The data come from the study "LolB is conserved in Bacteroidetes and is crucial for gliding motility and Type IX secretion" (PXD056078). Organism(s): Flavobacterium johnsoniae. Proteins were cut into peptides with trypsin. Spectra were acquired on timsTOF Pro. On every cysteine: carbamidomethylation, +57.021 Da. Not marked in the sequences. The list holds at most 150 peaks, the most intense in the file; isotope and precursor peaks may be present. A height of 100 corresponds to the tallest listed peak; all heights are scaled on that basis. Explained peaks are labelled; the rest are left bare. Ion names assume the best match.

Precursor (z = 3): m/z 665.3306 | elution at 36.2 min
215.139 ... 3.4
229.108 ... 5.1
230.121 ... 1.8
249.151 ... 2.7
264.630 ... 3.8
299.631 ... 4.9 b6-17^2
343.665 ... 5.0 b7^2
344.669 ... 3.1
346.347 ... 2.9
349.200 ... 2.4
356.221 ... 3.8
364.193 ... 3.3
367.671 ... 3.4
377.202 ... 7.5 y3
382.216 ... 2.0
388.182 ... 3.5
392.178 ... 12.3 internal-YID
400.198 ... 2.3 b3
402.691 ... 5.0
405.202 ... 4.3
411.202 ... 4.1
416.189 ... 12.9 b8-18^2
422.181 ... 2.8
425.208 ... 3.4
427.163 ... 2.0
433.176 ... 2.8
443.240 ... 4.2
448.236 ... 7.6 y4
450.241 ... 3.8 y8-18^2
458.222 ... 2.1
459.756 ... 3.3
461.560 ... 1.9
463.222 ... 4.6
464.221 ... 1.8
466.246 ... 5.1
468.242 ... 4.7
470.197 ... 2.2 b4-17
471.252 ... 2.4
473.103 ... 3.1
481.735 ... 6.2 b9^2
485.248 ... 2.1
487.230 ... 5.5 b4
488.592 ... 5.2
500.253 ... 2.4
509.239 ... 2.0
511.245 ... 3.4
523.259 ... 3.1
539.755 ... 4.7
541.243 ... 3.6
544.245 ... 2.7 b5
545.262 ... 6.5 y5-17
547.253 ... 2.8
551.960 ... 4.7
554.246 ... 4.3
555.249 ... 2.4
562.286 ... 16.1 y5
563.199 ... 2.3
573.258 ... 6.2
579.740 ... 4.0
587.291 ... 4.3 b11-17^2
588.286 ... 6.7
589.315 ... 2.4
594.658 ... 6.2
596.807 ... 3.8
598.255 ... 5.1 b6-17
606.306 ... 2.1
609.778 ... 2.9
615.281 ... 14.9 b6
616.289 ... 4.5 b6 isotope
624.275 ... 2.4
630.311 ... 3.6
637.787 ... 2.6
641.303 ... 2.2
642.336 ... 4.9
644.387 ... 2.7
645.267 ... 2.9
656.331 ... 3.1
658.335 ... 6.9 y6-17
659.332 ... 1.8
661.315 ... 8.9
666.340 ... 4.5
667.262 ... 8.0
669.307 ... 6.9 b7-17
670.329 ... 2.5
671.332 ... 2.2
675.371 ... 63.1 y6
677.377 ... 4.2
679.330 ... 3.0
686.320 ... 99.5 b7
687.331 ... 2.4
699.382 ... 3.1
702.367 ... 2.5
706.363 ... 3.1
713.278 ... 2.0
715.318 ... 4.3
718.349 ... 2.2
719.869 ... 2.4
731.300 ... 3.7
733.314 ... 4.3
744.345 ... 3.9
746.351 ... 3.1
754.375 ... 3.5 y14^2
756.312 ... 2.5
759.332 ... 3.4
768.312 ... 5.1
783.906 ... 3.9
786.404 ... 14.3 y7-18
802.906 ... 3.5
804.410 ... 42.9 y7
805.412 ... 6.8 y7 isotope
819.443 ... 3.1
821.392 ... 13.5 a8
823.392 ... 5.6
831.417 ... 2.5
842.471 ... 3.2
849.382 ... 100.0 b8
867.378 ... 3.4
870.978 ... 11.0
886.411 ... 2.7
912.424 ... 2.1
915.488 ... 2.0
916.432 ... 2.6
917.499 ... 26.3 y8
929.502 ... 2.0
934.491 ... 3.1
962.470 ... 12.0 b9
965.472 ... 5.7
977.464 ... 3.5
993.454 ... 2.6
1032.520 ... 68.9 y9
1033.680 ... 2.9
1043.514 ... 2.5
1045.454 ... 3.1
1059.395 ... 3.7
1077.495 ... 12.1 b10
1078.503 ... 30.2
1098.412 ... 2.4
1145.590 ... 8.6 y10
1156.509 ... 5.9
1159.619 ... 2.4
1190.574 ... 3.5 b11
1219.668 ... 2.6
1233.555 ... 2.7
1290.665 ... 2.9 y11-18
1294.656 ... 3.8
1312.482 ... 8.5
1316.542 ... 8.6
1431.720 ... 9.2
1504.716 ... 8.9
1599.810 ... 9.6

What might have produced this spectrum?
1) DRQSGAAYIDLELNATEK, probability 99%

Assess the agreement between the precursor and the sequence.
That is an error of -2.6 ppm, since the calculated m/z is 665.3324.

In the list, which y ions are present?
y3, y4, y5, y6, y7, y8, y9, y10 and y14.

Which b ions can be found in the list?
b3, b4, b5, b6, b7, b8, b9, b10 and b11.